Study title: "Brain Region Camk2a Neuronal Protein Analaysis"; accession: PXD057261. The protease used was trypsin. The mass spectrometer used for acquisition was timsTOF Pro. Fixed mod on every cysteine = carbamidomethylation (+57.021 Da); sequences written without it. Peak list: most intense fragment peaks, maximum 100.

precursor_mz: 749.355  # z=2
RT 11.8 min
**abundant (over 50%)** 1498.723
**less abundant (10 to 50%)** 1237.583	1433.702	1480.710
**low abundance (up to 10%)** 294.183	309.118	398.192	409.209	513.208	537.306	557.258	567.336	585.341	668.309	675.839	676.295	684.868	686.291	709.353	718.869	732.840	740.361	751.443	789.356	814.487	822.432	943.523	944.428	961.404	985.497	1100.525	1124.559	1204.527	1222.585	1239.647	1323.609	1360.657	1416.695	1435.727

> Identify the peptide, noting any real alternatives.
M[+15.9949]LHDYIGDKDFK
How sure: very strong

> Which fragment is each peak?
294.183	y2
409.209	y3
537.306	y4
709.353	y6
822.432	y7
985.497	y8
1100.525	y9
1237.583	y10
675.839	y11(2+)
398.192	b3
513.208	b4
789.356	b6
961.404	b8
1204.527	b10
676.295	b11(2+)
740.361	precursor-18(2+)